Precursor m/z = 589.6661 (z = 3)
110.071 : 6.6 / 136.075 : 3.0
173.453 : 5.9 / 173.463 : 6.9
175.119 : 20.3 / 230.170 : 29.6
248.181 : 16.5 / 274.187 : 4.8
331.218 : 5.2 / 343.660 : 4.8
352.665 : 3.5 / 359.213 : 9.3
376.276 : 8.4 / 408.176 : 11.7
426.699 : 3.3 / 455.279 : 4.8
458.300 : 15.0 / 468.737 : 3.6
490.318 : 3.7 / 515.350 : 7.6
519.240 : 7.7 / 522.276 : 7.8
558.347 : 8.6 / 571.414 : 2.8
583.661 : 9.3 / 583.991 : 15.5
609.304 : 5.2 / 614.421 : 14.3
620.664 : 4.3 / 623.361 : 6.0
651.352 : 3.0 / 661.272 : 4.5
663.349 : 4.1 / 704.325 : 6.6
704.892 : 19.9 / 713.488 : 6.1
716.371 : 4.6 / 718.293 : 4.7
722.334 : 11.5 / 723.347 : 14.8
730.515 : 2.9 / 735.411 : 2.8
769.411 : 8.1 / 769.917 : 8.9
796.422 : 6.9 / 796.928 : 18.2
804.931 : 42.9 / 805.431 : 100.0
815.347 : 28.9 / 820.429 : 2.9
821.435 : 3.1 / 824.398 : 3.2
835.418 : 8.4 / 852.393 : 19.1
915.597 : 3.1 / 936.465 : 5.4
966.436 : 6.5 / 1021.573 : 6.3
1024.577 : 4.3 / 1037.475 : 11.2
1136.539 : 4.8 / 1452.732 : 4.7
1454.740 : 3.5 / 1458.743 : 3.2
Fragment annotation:
175.119 → y1
730.515 → y4
915.597 → y6
458.300 → y6++
623.361 → y9++
704.892 → y10++
359.213 → b1
522.276 → b2
609.304 → b3
723.347 → b4
852.393 → b5
966.436 → b6
1037.475 → b7
1136.539 → b8
515.350 → y2-NH3
614.421 → y3-NH3
713.488 → y4-NH3
331.218 → a1
824.398 → a5
583.661 → parent-H2O+++
583.991 → parent-NH3+++
136.075 → imm(Y)
230.170 → cleaved tag
Candidates:
#1 [+229.1629]-EYSNENAVVK[+229.1629]R - 99%
PTMs: a TMT 6/10/11-plex tag on the N-terminus and a TMT 6/10/11-plex tag on K10
Elemental formula: C71[13C]8H129N19[15N]2O24
Monoisotopic mass: 1765.9728 Da
Mass error: +2.1 ppm
Cleavages seen: 9 of 10
Order not shown by the fragments: V9-K10

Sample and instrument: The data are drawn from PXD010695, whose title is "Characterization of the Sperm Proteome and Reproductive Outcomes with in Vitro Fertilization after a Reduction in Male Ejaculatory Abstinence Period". The material is from Homo sapiens. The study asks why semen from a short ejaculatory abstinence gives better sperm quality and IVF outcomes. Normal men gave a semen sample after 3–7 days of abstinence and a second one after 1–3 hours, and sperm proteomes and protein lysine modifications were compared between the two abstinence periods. Sample details: material: sperm from semen; clinical group: normal. The proteins were cleaved with trypsin. Instrument used: Orbitrap Fusion. Fragmentation used: HCD.